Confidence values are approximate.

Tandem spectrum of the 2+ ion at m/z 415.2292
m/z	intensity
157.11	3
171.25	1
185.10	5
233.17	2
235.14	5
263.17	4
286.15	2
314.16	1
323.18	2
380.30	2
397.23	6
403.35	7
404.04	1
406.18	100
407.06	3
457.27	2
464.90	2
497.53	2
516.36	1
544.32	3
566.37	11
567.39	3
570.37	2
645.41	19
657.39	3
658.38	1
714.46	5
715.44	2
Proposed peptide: ALTSFER[+6.0201] (highly likely, 90%)
Modifications: a heavy SILAC label on R7 | Chemical formula: C30[13C]6H58N10O12 | Theoretical neutral mass: 828.4437 Da | Matched intensity: 67% | Bond coverage: 3 of 6 | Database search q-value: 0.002 | Taxon: Homo sapiens | Order taken from the database: A1-L2, F5-R7
Peaks accounted for: a2 (157.11), b2 (185.10), y5++ (323.18), precursor-H2O++ (406.18), y3 (457.27), y4 (544.32), y5 (645.41)

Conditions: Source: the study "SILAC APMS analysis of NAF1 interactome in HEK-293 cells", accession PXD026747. The sample is from Homo sapiens. Sample conditions: strain: Flp-In T-REx 293; material: cells; time: 3 h induction. Proteolysis was carried out with trypsin. Data acquired on LTQ Orbitrap Elite. The fragment scans are low resolution (about ±0.5 m/z).